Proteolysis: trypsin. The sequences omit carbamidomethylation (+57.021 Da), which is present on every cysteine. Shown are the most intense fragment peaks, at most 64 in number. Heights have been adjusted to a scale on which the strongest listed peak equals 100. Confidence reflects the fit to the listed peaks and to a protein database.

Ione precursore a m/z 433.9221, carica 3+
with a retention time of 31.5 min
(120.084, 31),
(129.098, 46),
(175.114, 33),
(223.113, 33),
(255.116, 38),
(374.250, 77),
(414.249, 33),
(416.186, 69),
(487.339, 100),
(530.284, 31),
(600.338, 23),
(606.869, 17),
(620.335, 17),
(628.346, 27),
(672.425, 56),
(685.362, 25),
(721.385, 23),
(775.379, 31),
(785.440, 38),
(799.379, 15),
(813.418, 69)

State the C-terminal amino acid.
R, arginine.

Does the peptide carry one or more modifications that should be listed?
The answer is no.

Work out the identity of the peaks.
374.250 → y3
487.339 → y4
672.425 → y6
606.869 → y11 2+
416.186 → b4
628.346 → b6
685.362 → b7
813.418 → b8

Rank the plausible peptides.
{"SGDRLVGQIAKR": "99%"}

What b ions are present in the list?
b4, b6, b7 and b8.

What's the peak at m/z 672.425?
m/z 672.425: y6, the last 6 residues (GQIAKR), charge 1+.